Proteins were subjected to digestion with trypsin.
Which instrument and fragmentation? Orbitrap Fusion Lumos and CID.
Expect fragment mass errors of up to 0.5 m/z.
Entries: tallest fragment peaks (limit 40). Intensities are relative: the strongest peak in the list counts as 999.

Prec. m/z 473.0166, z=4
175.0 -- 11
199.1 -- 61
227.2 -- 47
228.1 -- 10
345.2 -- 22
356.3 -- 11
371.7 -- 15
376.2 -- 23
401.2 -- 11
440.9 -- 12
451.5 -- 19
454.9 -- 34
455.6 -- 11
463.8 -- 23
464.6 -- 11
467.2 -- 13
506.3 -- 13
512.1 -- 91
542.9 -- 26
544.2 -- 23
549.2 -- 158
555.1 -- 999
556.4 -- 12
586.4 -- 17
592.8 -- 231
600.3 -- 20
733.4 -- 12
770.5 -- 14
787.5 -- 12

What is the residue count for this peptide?
15 amino acid residues.

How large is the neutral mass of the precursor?
1888.037 Da, found by subtracting 1.00728 from the m/z and multiplying the difference by 4.

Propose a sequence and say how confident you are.
ILEVNHVNVEGATHK(+229.16)
Chance of being right: 99%

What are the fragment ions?
199.1 a2; 227.2 b2; 376.2 y1; 512.1 y12+++; 542.9 y8++; 549.2 y13-H2O+++; 555.1 y13+++; 592.8 y14+++ or y9++

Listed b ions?
b2.